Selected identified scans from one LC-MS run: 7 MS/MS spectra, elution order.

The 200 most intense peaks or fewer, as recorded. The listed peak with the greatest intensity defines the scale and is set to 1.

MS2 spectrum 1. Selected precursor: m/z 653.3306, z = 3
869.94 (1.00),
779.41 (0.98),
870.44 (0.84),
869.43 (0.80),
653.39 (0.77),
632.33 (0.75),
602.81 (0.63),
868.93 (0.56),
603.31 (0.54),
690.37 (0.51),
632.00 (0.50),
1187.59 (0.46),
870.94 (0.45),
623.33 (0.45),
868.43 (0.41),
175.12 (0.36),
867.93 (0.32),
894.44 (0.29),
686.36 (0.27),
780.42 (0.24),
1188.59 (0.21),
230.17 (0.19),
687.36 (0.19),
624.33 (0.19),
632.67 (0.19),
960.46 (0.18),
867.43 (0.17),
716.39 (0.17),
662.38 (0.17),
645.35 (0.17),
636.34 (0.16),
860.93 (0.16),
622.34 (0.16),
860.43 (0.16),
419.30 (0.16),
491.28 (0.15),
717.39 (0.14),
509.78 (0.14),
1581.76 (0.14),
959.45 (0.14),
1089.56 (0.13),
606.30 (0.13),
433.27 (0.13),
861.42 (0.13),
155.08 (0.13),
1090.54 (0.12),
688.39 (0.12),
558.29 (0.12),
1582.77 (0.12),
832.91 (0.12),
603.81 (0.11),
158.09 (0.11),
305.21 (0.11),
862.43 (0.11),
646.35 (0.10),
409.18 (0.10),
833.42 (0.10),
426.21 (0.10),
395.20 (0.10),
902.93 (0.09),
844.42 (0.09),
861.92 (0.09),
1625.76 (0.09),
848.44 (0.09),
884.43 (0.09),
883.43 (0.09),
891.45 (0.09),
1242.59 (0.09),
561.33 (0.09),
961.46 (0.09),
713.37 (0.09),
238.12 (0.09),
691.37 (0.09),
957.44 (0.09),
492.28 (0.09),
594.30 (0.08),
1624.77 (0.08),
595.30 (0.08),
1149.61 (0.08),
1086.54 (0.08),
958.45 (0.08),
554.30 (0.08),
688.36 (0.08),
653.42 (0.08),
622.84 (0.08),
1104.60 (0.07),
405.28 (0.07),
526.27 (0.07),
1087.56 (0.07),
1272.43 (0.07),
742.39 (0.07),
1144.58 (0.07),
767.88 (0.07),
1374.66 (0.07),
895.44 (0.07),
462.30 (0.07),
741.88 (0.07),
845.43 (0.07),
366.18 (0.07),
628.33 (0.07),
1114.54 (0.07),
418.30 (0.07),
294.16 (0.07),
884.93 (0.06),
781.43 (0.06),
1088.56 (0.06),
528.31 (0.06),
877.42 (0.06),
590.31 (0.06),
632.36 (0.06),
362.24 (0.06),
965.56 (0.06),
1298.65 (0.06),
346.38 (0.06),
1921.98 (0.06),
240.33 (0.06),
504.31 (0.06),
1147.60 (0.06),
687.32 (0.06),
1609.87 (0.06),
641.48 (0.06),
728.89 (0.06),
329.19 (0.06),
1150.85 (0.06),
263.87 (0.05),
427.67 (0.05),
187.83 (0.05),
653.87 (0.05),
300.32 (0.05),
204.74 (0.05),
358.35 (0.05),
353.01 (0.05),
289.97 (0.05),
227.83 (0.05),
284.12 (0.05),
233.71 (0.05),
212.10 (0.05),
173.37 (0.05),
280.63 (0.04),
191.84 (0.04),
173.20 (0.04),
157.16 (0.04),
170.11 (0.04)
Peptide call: (tmtpro)-GAAGEPGRDGVPGGPGM(ox)R
Est. probability: 85%
Not ruled out: something unlisted [15%]
Peak labels: 158.09 y1-NH3, 175.12 y1, 305.21 tag ion, 362.24 b1, 405.28 a2, 433.27 b2, 504.31 b3, 526.27 y6-CH4SO, 558.29 b9++, 561.33 b4, 623.33 y7-CH4SO, 624.33 y7-CH4SO isotope, 632.00 precursor-CH4SO+++, 632.33 precursor-CH4SO+++ isotope, 632.67 precursor-CH4SO+++ 2nd isotope, 636.34 b11++, 662.38 a5, 687.32 y7, 690.37 b5, 691.37 b5 isotope, 713.37 b13++, 741.88 b14++, 742.39 b14++ isotope, 779.41 y9-CH4SO, 780.42 y9-CH4SO isotope, 781.43 y9-CH4SO 2nd isotope, 883.43 b17-H2O++, 894.44 y10-CH4SO, 895.44 y10-CH4SO isotope, 1114.54 y11

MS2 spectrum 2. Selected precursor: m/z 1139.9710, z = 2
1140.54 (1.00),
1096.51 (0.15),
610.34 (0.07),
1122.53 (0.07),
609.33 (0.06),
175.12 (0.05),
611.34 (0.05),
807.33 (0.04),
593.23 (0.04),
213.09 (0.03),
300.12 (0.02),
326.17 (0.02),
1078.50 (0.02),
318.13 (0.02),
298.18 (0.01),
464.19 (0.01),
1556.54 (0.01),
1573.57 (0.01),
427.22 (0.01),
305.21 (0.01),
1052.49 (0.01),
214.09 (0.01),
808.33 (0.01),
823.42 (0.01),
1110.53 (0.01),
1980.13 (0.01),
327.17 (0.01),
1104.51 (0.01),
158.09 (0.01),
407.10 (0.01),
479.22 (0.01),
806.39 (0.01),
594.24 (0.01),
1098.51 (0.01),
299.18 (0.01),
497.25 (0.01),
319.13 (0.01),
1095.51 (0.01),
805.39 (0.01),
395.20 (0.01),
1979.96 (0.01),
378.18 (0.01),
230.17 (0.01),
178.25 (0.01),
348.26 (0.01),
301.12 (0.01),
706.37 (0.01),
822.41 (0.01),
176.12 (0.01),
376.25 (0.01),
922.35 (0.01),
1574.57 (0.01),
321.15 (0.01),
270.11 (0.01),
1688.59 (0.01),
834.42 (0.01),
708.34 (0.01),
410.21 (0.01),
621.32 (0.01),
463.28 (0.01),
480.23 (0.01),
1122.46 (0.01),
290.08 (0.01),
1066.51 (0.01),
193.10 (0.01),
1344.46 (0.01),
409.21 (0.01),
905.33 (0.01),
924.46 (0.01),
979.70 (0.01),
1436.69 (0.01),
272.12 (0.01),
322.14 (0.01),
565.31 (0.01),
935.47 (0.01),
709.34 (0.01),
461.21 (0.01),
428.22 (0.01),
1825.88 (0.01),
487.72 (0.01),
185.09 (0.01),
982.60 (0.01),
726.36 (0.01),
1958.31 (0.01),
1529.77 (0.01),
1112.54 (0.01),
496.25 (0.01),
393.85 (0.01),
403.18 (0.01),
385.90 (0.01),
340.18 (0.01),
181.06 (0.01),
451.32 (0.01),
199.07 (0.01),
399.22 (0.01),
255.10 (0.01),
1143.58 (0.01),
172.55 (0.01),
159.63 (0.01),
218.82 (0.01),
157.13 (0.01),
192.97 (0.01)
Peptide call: (tmtpro)-ASQDQTMC(cam)MDVDEC(cam)ER
Est. probability: 99%
Peak labels: 158.09 y1-NH3, 175.12 y1, 176.12 y1 isotope, 305.21 tag ion, 348.26 a1, 376.25 b1, 407.10 int C(cam)MD, 463.28 b2, 464.19 y3, 593.23 y4, 594.24 y4 isotope, 706.37 b4, 807.33 y6, 808.33 y6 isotope, 834.42 b5, 905.33 y7-NH3, 922.35 y7, 935.47 b6, 1066.51 b7, 1344.46 y10, 1556.54 y12-NH3, 1573.57 y12, 1574.57 y12 isotope, 1688.59 y13

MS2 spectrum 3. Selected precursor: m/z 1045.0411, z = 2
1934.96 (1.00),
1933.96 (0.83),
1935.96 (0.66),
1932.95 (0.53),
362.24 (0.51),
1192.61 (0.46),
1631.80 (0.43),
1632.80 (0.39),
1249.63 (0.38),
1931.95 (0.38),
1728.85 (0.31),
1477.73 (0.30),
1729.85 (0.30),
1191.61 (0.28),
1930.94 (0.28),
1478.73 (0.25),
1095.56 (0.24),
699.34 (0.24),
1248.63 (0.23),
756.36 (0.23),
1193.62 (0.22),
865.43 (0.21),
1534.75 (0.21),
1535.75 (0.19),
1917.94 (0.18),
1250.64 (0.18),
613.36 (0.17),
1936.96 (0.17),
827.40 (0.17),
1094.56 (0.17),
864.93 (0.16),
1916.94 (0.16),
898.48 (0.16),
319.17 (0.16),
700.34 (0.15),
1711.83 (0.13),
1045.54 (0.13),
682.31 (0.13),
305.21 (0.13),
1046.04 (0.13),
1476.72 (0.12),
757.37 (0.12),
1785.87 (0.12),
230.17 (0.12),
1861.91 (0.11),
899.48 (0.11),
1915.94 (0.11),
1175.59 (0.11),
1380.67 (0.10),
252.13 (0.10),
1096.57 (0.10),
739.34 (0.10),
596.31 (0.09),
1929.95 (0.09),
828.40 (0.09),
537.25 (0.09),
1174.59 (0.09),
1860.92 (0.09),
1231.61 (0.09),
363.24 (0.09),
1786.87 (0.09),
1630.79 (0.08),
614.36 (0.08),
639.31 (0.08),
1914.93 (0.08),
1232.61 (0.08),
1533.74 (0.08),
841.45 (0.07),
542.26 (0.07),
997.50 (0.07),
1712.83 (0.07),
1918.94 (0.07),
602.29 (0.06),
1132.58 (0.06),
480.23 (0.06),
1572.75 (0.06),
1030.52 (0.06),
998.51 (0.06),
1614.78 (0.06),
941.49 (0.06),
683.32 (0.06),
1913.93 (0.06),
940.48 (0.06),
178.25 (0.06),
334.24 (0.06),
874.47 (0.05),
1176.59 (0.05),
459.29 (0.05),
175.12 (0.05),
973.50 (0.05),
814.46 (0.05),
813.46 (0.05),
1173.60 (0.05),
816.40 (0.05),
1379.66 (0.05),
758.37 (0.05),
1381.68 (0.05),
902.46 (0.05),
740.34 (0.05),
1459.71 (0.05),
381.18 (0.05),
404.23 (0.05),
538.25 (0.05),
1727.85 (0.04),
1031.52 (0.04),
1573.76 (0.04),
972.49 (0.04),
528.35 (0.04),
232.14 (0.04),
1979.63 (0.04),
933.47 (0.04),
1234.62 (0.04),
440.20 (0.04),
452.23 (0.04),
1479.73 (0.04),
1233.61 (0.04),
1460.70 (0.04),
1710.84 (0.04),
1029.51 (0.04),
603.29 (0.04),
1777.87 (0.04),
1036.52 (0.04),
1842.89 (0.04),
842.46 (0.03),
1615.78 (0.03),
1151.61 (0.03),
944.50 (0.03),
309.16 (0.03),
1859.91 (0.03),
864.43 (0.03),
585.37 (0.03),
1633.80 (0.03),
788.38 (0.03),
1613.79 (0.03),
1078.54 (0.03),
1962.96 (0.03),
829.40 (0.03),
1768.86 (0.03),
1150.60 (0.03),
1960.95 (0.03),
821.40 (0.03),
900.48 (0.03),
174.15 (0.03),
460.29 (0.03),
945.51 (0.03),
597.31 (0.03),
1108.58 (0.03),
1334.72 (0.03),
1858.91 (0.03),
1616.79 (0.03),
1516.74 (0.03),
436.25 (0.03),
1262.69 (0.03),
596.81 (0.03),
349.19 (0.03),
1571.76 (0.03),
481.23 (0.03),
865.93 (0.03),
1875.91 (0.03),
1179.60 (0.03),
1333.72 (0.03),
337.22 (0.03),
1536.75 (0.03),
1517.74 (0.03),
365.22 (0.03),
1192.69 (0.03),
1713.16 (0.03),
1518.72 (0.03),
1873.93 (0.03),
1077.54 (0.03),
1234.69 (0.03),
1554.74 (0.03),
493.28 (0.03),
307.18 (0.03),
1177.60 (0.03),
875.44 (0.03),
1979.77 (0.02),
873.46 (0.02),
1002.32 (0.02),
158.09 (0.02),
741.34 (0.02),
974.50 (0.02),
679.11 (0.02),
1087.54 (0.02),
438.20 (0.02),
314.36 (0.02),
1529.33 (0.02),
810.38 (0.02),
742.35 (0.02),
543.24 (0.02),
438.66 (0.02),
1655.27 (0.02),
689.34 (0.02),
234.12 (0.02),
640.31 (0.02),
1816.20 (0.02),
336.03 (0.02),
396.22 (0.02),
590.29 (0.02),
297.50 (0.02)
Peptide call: (tmtpro)-GPPGPMGPPGLAGPPGESGR
Est. probability: 99%
Peak labels: 158.09 y1-NH3, 175.12 y1, 232.14 y2, 252.13 int PPG, 305.21 tag ion, 309.16 int GPPG, 319.17 y3, 334.24 a1, 349.19 int PPGP, 362.24 b1, 363.24 b1 isotope, 365.22 int PPGL, 381.18 int PPGE, 396.22 int PGLAG, 436.25 int PPGLA, 440.20 int PGPMG, 459.29 b2, 460.29 b2 isotope, 480.23 int PPGPM, 481.23 int PPGPM isotope, 493.28 int PPGLAG, 528.35 a3, 537.25 int PPGPMG, 538.25 int PPGPMG isotope, 585.37 a4, 596.31 y13++, 596.81 y13++ isotope, 597.31 y13++ 2nd isotope, 602.29 y6, 603.29 y6 isotope, 613.36 b4, 614.36 b4 isotope, 682.31 y7-NH3, 683.32 y7-NH3 isotope, 699.34 y7, 700.34 y7 isotope, 739.34 y8-NH3, 740.34 y8-NH3 isotope, 741.34 y8-NH3 2nd isotope, 756.36 y8, 757.37 y8 isotope, 758.37 y8 2nd isotope, 810.38 y9-NH3, 813.46 a6, 814.46 a6 isotope, 827.40 y9, 828.40 y9 isotope, 829.40 y9 2nd isotope, 841.45 b6, 842.46 b6 isotope, 864.43 y19++, 898.48 b7, 899.48 b7 isotope, 900.48 b7 2nd isotope, 940.48 y10, 941.49 y10 isotope, 997.50 y11, 998.51 y11 isotope, 1077.54 y12-NH3, 1078.54 y12-NH3 isotope, 1094.56 y12, 1173.60 y13-H2O, 1174.59 y13-NH3, 1175.59 y13-NH3 isotope, 1176.59 y13-NH3 2nd isotope, 1191.61 y13, 1231.61 y14-NH3, 1232.61 y14-NH3 isotope, 1233.61 y14-NH3 2nd isotope, 1234.62 y14-NH3 3rd isotope, 1234.69 a11, 1248.63 y14, 1262.69 b11, 1333.72 b12, 1334.72 b12 isotope, 1379.66 y15, 1476.72 y16, 1533.74 y17, 1630.79 y18, 1727.85 y19

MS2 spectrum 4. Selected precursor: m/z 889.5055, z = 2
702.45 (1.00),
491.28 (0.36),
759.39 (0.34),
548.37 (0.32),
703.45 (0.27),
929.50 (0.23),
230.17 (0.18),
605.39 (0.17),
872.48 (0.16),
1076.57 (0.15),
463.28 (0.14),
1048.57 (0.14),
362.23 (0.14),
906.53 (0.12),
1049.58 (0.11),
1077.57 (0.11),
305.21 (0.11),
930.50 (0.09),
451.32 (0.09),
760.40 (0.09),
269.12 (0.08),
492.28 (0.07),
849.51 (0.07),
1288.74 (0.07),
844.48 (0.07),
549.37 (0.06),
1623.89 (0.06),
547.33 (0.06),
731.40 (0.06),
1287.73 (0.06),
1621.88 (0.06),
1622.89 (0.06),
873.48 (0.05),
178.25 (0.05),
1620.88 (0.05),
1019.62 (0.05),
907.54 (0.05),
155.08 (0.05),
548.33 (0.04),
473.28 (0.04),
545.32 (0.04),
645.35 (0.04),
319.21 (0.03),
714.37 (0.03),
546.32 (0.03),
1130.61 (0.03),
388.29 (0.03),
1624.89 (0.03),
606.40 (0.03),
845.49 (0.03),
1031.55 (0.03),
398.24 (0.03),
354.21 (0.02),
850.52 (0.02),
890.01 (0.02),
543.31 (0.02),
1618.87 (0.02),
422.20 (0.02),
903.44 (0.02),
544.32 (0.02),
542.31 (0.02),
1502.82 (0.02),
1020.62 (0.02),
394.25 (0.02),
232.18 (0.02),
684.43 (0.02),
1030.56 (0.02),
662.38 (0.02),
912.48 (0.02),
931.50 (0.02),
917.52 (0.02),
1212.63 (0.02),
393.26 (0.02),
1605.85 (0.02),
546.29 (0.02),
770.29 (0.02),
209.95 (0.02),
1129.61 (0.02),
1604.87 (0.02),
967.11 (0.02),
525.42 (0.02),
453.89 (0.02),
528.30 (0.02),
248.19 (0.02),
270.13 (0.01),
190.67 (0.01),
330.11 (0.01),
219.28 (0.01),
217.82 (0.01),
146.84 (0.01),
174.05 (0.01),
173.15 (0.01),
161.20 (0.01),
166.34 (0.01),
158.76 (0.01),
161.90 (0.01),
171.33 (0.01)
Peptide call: (tmtpro)-GEPGNIGFPGPK(tmtpro)
Est. probability: 99%
Peak labels: 155.08 int PG, 269.12 int PGN, 270.13 int PGN isotope, 305.21 tag ion, 362.23 b1, 451.32 y1, 463.28 a2, 491.28 b2, 492.28 b2 isotope, 548.37 y2, 549.37 y2 isotope, 605.39 y3, 606.40 y3 isotope, 645.35 b4, 684.43 y4-H2O, 702.45 y4, 703.45 y4 isotope, 731.40 a5, 759.39 b5, 760.40 b5 isotope, 844.48 a6, 845.49 a6 isotope, 849.51 y5, 850.52 y5 isotope, 872.48 b6, 873.48 b6 isotope, 906.53 y6, 907.54 y6 isotope, 929.50 b7, 930.50 b7 isotope, 931.50 b7 2nd isotope, 1019.62 y7, 1020.62 y7 isotope, 1048.57 a8, 1049.58 a8 isotope, 1076.57 b8, 1077.57 b8 isotope, 1212.63 b10-H2O, 1287.73 y10, 1288.74 y10 isotope

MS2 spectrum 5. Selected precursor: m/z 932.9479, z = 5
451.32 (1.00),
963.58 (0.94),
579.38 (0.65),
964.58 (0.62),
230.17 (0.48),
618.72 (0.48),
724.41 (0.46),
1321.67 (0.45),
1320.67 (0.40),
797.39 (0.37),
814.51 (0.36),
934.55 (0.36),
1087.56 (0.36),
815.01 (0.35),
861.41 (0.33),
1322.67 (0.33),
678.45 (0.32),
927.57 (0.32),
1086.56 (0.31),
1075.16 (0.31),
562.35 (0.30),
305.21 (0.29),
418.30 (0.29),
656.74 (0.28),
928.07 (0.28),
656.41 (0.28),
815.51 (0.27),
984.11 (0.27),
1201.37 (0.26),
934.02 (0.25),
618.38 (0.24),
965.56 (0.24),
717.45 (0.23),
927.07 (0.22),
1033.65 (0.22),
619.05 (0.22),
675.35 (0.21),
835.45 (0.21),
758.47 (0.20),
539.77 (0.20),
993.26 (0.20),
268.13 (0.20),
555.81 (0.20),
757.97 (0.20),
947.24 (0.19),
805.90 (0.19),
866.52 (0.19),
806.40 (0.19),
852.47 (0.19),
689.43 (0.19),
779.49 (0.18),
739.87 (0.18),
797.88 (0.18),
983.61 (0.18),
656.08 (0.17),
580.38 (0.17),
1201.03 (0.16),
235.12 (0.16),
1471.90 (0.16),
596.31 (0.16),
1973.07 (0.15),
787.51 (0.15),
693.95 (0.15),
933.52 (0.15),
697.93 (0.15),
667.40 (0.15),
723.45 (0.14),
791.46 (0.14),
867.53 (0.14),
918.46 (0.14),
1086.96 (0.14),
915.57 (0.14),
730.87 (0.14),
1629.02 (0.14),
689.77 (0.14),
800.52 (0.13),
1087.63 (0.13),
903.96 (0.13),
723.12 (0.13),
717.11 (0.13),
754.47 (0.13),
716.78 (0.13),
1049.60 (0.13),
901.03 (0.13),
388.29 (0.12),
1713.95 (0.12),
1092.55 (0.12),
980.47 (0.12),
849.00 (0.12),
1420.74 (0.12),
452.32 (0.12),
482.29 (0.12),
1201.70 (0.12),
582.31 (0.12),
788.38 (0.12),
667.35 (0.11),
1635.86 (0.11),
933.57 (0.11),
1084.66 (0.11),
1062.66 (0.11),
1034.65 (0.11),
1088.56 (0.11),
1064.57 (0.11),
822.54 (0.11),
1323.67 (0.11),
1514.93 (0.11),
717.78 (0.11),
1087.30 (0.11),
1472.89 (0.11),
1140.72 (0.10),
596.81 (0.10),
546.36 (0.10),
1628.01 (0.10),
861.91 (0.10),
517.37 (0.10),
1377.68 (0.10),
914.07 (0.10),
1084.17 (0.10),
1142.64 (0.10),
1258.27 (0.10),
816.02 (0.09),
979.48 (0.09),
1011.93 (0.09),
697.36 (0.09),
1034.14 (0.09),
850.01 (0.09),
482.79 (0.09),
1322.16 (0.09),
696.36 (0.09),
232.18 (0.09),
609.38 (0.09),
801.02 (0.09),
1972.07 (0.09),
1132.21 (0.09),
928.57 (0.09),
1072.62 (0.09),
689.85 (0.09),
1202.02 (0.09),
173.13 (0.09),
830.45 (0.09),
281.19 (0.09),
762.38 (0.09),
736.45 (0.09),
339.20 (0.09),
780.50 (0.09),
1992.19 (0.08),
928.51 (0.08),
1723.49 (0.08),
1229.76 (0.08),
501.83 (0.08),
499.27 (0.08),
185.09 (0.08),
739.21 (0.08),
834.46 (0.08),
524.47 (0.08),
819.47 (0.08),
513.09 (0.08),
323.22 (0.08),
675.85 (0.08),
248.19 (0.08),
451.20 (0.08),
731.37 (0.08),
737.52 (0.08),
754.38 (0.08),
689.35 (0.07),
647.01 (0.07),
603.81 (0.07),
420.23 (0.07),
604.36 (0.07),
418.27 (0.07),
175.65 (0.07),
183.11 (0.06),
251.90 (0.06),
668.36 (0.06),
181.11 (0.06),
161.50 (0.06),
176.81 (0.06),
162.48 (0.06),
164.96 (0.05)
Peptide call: (tmtpro)-K(tmtpro)K(tmtpro)TDELPQLVTLPHPNLHGPEILDVPSTVQK(tmtpro)
Est. probability: 90%
Peak labels: 305.21 tag ion, 339.20 int LPQ, 451.32 y1, 452.32 y1 isotope, 482.29 y6++, 482.79 y6++ isotope, 562.35 y2-NH3, 579.38 y2, 580.38 y2 isotope, 618.38 b8+++, 618.72 b8+++ isotope, 619.05 b8+++ 2nd isotope, 656.08 b9+++, 656.41 b9+++ isotope, 656.74 b9+++ 2nd isotope, 678.45 y3, 696.36 int PHPNLH, 737.52 b1, 757.97 b5++, 758.47 b5++ isotope, 779.49 y4, 780.50 y4 isotope, 814.51 b6++, 815.01 b6++ isotope, 815.51 b6++ 2nd isotope, 816.02 b6++ 3rd isotope, 866.52 y5, 867.53 y5 isotope, 927.07 b8++, 927.57 b8++ isotope, 928.07 b8++ 2nd isotope, 928.57 b8++ 3rd isotope, 963.58 y6, 964.58 y6 isotope, 983.61 b9++, 984.11 b9++ isotope, 1049.60 y26+++, 1514.93 b5, 1628.01 b6, 1629.02 b6 isotope

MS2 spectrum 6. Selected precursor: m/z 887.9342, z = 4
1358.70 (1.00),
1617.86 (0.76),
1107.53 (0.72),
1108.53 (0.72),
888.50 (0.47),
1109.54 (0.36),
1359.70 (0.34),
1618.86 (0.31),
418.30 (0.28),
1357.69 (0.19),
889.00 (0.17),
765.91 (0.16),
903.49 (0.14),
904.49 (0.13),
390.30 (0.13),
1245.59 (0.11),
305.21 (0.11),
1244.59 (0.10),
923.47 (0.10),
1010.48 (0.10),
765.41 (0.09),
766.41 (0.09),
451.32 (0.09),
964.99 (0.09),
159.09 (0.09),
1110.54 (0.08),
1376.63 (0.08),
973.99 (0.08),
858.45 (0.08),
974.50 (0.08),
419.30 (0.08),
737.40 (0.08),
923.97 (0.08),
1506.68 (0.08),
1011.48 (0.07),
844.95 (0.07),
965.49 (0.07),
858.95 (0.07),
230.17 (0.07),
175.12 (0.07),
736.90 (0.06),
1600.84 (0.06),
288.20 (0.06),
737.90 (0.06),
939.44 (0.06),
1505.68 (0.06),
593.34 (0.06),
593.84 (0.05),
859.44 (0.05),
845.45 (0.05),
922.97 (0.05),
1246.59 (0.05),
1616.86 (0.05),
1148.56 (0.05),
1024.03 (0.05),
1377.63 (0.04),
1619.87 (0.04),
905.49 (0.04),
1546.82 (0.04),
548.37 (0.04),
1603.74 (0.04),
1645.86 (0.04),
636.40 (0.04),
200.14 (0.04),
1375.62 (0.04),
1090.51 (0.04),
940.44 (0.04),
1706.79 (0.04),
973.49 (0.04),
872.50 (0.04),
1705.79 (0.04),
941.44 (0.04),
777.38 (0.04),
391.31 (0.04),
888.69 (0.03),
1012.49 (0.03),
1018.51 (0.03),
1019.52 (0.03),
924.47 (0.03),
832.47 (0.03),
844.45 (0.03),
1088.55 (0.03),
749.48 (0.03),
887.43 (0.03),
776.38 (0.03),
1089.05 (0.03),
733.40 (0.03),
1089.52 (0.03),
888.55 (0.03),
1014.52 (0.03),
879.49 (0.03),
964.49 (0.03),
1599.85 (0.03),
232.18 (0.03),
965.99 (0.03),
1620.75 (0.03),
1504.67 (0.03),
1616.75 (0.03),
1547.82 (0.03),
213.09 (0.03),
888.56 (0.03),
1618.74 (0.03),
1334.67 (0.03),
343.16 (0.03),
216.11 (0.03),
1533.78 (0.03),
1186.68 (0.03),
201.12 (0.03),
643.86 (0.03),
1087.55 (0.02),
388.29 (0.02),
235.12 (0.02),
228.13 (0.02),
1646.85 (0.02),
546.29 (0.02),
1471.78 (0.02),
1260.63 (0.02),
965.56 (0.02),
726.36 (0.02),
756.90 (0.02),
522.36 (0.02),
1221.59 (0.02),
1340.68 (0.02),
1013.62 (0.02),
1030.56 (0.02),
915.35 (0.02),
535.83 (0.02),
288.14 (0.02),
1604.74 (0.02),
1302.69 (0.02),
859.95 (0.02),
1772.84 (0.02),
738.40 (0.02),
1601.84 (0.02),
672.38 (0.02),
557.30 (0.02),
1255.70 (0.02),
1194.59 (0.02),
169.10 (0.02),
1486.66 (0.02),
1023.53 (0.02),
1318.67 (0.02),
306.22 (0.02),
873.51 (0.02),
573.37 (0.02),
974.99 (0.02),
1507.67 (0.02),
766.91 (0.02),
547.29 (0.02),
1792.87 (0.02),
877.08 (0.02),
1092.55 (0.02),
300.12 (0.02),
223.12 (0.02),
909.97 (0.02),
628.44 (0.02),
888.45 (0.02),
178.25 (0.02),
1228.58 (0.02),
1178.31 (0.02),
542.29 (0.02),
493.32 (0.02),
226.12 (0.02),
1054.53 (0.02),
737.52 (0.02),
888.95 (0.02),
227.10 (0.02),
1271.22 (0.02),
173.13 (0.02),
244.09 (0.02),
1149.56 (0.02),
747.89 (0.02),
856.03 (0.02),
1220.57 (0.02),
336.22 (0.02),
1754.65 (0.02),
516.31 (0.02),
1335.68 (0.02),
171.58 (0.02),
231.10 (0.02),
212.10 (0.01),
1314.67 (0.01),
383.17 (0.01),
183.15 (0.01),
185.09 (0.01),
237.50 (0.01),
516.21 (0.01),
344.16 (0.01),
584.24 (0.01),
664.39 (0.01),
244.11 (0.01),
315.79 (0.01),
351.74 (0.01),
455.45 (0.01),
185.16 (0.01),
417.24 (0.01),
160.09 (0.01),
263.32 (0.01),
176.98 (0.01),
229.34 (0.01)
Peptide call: (tmtpro)-K(tmtpro)EFGDTGEGWETVEMHPAYTEEELR
Est. probability: 99%
Peak labels: 159.09 Imm-W, 160.09 Imm-W isotope, 175.12 y1, 244.09 int GEG, 288.20 y2, 305.21 tag ion, 306.22 tag ion isotope, 417.24 y3, 535.83 b4++, 546.29 y4, 593.34 b5++, 593.84 b5++ isotope, 643.86 b6++, 672.38 b7++, 736.90 b8++, 737.40 b8++ isotope, 737.52 b1, 737.90 b8++ 2nd isotope, 738.40 b8++ 3rd isotope, 765.41 b9++, 765.91 b9++ isotope, 766.41 b9++ 2nd isotope, 766.91 b9++ 3rd isotope, 776.38 y6, 858.45 b10++, 858.95 b10++ isotope, 859.44 b10++ 2nd isotope, 859.95 b10++ 3rd isotope, 922.97 b11++, 923.47 b11++ isotope, 923.97 b11++ 2nd isotope, 924.47 b11++ 3rd isotope, 939.44 y7, 940.44 y7 isotope, 941.44 y7 2nd isotope, 964.49 b12-H2O++, 973.49 b12++, 973.99 b12++ isotope, 974.50 b12++ 2nd isotope, 974.99 b12++ 3rd isotope, 1010.48 y8, 1011.48 y8 isotope, 1012.49 y8 2nd isotope, 1013.62 b3, 1087.55 b14++, 1089.52 y9-H2O, 1090.51 y9-NH3, 1107.53 y9, 1108.53 y9 isotope, 1109.54 y9 2nd isotope, 1110.54 y9 3rd isotope, 1221.59 b16++, 1244.59 y10, 1245.59 y10 isotope, 1246.59 y10 2nd isotope, 1375.62 y11, 1486.66 y12-H2O, 1504.67 y12, 1603.74 y13, 1604.74 y13 isotope

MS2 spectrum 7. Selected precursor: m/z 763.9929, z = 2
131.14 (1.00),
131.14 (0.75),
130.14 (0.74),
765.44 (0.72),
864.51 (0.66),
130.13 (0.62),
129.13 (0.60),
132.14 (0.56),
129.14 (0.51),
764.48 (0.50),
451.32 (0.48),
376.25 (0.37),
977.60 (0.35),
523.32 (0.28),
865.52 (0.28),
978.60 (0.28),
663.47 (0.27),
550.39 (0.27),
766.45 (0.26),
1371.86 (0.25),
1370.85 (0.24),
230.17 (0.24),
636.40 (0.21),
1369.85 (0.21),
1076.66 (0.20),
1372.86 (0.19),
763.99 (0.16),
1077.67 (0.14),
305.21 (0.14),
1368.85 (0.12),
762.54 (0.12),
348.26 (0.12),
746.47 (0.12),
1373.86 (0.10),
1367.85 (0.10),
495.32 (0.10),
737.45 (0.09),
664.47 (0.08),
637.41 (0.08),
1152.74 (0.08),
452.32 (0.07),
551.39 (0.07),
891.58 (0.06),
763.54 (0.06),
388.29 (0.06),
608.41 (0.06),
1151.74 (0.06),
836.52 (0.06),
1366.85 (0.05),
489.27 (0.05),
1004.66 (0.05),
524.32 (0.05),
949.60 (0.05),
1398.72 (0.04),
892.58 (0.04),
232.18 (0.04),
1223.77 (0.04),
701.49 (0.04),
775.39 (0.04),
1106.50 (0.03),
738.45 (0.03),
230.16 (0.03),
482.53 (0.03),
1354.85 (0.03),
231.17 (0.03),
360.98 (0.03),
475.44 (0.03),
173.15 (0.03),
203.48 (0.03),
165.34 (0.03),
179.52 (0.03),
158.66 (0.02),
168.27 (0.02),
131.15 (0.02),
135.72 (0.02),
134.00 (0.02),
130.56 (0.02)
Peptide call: (tmtpro)-AFLEVLVK(tmtpro)
Est. probability: 99%
Peak labels: 129.13 tag reporter, 129.14 tag reporter, 130.13 tag reporter, 130.14 tag reporter, 131.14 tag reporter, 131.14 tag reporter, 131.15 tag reporter, 132.14 tag reporter, 305.21 tag ion, 348.26 a1, 376.25 b1, 451.32 y1, 452.32 y1 isotope, 489.27 int FLEV, 495.32 a2, 523.32 b2, 524.32 b2 isotope, 550.39 y2, 551.39 y2 isotope, 608.41 a3, 636.40 b3, 637.41 b3 isotope, 663.47 y3, 664.47 y3 isotope, 763.99 precursor++, 836.52 a5, 864.51 b5, 865.52 b5 isotope, 891.58 y5, 892.58 y5 isotope, 949.60 a6, 977.60 b6, 978.60 b6 isotope, 1004.66 y6, 1076.66 b7, 1077.67 b7 isotope, 1151.74 y7, 1152.74 y7 isotope

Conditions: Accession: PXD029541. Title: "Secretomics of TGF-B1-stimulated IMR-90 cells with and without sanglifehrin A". Sample: Homo sapiens. Conditioned medium (secretome) of IMR-90 fibroblasts; trypsin digestion, TMT labelling, pooling and fractionation; LC-MS/MS on an Orbitrap Fusion Lumos. Sample conditions: strain: IMR-90; material: lung fibroblast culture supernatant (secretome); method: TMT multiplexed, Orbitrap Fusion Lumos; extract: tryptic peptides. The proteins were cleaved with trypsin.